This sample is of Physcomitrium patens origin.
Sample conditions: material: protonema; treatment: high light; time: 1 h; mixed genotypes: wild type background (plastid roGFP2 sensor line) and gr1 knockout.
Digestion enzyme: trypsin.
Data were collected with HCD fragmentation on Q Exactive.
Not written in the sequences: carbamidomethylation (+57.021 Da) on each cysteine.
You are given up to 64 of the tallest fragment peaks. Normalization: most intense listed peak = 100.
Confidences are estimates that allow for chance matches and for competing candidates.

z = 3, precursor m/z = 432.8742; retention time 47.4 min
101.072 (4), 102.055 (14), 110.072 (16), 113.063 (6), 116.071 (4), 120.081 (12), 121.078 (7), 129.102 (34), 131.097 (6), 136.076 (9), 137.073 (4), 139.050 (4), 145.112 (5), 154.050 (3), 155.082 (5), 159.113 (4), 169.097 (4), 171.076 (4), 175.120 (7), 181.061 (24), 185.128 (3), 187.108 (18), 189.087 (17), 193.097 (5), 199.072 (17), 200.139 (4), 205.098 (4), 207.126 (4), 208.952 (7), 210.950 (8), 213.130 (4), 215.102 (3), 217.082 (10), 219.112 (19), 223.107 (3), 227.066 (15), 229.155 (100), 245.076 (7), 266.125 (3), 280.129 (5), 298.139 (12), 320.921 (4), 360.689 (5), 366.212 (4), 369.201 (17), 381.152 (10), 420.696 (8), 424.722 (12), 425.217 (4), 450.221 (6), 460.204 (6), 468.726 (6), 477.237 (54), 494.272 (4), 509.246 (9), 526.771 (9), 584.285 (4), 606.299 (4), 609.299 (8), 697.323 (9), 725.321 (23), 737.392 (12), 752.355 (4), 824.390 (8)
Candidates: {"EDVSEKDQHPL": 0.99}
Molecular formula: C54H85N15O22
Calculated mass: 1295.5994 Da
Explained intensity: 51%
Cleavages seen: 8 of 10
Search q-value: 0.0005
Protein match: Lipoxygenase (LOC112292633, A9U1H4)
Protein positions: 378-388
Precursor neutral mass: 1295.601 Da
Peptide ends: one end was not made by the enzyme
Order not fixed by the main ion series: S4-E5, P10-L11
Peak assignments:
101.072 4 Imm-Q
102.055 14 a1+
110.072 16 Imm-H
113.063 6 unassigned
116.071 4 unassigned
120.081 12 unassigned
121.078 7 unassigned
129.102 34 unassigned
131.097 6 unassigned
136.076 9 unassigned
137.073 4 unassigned
139.050 4 unassigned
145.112 5 unassigned
154.050 3 unassigned
155.082 5 unassigned
159.113 4 internal VS-CO
169.097 4 internal VS-H2O
171.076 4 unassigned
175.120 7 unassigned
181.061 24 unassigned
185.128 3 unassigned
187.108 18 internal VS
189.087 17 unassigned
193.097 5 unassigned
199.072 17 unassigned
200.139 4 unassigned
205.098 4 unassigned
207.126 4 unassigned
208.952 7 unassigned
210.950 8 unassigned
213.130 4 unassigned
215.102 3 internal DV
217.082 10 a2+
219.112 19 unassigned
223.107 3 unassigned
227.066 15 b2-H2O+
229.155 100 y2+
245.076 7 b2+
266.125 3 internal QH
280.129 5 unassigned
298.139 12 unassigned
320.921 4 unassigned
360.689 5 y6-NH3++
366.212 4 y3+
369.201 17 y6++
381.152 10 internal DQH
420.696 8 unassigned
424.722 12 unassigned
425.217 4 unassigned
450.221 6 unassigned
460.204 6 internal SEKD
468.726 6 y8-NH3++
477.237 54 y8++
494.272 4 y4+
509.246 9 internal KDQH
526.771 9 y9++
584.285 4 y10++
606.299 4 unassigned
609.299 8 y5+
697.323 9 unassigned
725.321 23 unassigned
737.392 12 y6+
752.355 4 unassigned
824.390 8 unassigned